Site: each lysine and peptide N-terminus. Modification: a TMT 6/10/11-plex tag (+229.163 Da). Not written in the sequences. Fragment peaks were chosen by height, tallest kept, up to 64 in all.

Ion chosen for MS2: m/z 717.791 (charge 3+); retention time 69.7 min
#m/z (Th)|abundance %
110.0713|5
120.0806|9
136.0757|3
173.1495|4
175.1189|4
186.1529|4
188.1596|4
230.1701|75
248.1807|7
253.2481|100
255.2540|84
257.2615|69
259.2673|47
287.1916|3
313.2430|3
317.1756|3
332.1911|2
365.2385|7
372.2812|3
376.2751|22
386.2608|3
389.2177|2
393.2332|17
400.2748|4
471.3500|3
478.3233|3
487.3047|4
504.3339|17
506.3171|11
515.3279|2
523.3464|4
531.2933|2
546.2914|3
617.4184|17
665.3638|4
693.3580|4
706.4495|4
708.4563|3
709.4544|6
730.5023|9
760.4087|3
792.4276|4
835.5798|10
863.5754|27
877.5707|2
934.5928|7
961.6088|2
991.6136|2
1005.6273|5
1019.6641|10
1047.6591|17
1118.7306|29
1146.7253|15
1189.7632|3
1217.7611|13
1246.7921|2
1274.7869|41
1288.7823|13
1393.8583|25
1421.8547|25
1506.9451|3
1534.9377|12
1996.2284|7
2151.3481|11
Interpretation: YLKPSVAGFLLQK
Confidence: high
Could also be: -
Modifications: only the fixed ones
Monoisotopic mass: 2150.3436 Da
Bonds covered: 11 of 12
Organism: Pisum sativum
Observed mass: 2150.351 Da
Marked peaks: [(376.2751, "y1"), (504.3339, "y2"), (617.4184, "y3"), (730.5023, "y4"), (877.5707, "y5"), (934.5928, "y6"), (1005.6273, "y7"), (1288.7823, "y10"), (393.2332, "b1"), (506.3171, "b2"), (863.5754, "b3"), (1047.6591, "b5"), (1146.7253, "b6"), (1217.7611, "b7"), (1274.7869, "b8"), (1421.8547, "b9"), (1534.9377, "b10"), (487.3047, "y2-NH3"), (515.3279, "b5-H2O(2+)"), (365.2385, "a1"), (478.3233, "a2"), (835.5798, "a3"), (1019.6641, "a5"), (1118.7306, "a6"), (1189.7632, "a7"), (1246.7921, "a8"), (1393.8583, "a9"), (1506.9451, "a10"), (2151.3481, "p"), (389.2177, "internal AGFL"), (120.0806, "F immonium"), (136.0757, "Y immonium"), (230.1701, "intact tag")]

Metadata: The biological material was derived from Lathyrus oleraceus subsp. oleraceus. Cleaved with trypsin. Mass spectrometer used: Q Exactive.